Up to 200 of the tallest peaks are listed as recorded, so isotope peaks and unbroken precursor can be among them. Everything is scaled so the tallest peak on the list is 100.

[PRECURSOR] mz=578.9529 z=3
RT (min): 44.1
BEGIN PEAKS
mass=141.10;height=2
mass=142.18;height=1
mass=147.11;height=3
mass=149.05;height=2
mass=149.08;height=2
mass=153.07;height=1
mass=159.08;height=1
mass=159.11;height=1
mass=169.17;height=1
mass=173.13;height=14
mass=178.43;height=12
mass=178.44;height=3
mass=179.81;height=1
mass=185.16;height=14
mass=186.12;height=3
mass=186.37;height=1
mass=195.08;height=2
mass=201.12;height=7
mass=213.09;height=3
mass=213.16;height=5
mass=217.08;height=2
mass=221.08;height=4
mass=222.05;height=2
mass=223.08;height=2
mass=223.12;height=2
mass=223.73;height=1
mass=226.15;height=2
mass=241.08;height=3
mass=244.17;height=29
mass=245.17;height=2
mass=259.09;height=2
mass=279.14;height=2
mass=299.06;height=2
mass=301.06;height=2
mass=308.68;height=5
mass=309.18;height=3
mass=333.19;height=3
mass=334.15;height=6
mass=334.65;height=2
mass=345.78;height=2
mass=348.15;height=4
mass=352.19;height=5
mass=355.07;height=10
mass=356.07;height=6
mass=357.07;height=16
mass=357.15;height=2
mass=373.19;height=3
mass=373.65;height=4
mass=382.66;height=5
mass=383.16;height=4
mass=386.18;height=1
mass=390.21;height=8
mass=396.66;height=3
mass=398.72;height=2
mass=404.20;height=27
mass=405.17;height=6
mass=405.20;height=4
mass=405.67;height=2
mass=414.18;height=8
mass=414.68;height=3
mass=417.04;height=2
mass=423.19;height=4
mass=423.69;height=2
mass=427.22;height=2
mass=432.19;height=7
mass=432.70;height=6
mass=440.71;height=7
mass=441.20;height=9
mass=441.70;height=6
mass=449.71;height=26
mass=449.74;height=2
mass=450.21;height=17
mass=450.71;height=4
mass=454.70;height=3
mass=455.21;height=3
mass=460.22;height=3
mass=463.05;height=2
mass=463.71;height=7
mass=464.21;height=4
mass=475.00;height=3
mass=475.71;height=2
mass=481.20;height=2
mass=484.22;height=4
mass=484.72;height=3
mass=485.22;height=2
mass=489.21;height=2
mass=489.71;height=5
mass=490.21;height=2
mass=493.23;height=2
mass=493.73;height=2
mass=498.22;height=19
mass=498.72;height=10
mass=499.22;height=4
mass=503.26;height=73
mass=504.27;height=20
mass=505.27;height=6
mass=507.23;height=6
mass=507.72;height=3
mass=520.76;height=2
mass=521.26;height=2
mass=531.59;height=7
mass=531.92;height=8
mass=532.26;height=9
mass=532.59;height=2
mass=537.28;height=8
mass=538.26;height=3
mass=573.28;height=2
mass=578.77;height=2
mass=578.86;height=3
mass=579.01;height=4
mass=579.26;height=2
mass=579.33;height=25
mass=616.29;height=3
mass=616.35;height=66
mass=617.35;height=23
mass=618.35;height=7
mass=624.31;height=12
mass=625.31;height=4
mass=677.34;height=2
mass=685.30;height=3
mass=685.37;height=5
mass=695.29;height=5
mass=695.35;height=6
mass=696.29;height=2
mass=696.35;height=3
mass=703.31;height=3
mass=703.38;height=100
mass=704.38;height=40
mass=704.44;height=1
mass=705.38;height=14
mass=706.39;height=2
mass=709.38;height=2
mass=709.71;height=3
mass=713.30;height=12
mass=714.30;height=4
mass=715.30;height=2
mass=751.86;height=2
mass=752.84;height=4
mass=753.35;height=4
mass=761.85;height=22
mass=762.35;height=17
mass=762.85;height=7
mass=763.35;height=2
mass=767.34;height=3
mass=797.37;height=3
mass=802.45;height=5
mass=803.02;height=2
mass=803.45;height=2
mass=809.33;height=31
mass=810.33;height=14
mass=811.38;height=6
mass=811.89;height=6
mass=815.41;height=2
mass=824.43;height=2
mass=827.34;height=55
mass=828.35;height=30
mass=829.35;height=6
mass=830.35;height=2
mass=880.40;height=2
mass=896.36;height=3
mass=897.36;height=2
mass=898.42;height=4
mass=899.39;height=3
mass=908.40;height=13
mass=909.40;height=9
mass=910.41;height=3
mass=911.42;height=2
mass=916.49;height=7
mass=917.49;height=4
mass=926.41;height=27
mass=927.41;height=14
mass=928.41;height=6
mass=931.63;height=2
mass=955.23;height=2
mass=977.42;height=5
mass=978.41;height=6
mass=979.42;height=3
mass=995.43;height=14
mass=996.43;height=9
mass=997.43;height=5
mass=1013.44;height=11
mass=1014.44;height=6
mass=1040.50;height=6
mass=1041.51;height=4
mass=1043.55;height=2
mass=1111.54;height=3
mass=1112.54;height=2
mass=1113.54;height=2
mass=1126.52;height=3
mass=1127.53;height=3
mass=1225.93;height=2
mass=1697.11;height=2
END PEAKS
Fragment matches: 185.16 = a2; 213.16 = b2; 390.21 = y3; 520.76 = b8(2+); 521.26 = b8(2+) 13C; 537.28 = y4; 573.28 = parent-17(3+); 624.31 = y5; 625.31 = y5 13C; 677.34 = y6-18; 695.35 = y6; 696.35 = y6 13C; 752.84 = y12-18(2+); 753.35 = y12-18(2+) 13C; 761.85 = y12(2+); 762.35 = y12(2+) 13C; 762.85 = y12(2+) 13C2; 763.35 = y12(2+) 13C3; 811.38 = y13(2+); 811.89 = y13(2+) 13C; 824.43 = b6; 1040.50 = b8; 1041.51 = b8 13C; 1111.54 = b9; 1112.54 = b9 13C; 1113.54 = b9 13C2
Match: LVYREYTDASFTNR
Assignment confidence: strong, 90%
Elemental formula: C77H115N21O25; Matched intensity: 11%; Backbone bonds with an ion: 7 of 13; Order not shown by the fragments: Y3-Y6, T7-D8, T12-R14

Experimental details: Material from Homo sapiens was analysed. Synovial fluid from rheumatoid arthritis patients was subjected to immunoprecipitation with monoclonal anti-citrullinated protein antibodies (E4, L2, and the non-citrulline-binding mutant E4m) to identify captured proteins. The sample: material: synovial fluid, immunoprecipitated; clinical group: rheumatoid arthritis. The protein sample was treated with trypsin for digestion. Instrument = Orbitrap Fusion Lumos; fragmentation = HCD.